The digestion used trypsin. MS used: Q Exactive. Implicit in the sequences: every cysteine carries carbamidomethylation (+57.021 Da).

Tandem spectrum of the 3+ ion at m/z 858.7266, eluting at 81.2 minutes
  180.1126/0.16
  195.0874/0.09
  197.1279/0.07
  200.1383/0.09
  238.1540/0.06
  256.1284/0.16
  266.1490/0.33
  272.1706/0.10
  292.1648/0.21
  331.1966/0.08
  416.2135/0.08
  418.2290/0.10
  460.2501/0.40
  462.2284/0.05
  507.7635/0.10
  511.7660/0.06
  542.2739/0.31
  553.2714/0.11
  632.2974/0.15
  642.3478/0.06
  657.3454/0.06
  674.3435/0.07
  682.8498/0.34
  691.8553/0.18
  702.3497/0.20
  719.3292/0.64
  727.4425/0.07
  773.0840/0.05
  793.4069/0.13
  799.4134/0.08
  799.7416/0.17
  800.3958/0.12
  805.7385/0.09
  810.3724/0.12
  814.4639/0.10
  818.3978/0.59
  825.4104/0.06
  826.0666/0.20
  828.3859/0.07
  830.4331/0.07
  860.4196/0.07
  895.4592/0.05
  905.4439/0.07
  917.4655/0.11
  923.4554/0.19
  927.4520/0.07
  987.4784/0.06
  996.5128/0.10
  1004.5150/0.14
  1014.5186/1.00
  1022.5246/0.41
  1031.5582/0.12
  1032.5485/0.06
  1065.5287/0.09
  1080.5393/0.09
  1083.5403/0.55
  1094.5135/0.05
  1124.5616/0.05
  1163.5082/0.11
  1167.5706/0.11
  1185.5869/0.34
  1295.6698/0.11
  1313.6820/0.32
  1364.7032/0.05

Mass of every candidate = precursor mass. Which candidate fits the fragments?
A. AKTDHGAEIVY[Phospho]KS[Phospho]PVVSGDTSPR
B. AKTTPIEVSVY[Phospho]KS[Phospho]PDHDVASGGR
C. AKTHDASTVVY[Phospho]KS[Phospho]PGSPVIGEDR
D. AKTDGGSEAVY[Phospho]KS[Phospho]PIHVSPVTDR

Which one? A, AKTDHGAEIVY[Phospho]KS[Phospho]PVVSGDTSPR. b and y ion matches: 16 for A, 1 for B, 2 for C and 3 for D.

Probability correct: 0.98
Peak annotations:
- 195.0874: internal-HG
- 197.1279: internal-PV
- 200.1383: b2
- 272.1706: y2
- 416.2135: b4
- 460.2501: y4
- 462.2284: b9 2+
- 507.7635: y10 2+
- 511.7660: b10 2+
- 542.2739: y11-H3PO4 2+
- 553.2714: b5
- 632.2974: y6
- 719.3292: y7
- 810.3724: b8
- 818.3978: y8
- 826.0666: precursor-H3PO4 3+
- 895.4592: a9
- 905.4439: b9-H2O
- 917.4655: y9
- 923.4554: b9
- 996.5128: y10-H2O
- 1004.5150: b10-H2O
- 1014.5186: y10
- 1022.5246: b10
- 1083.5403: y11-H3PO4
- 1163.5082: y11-H2O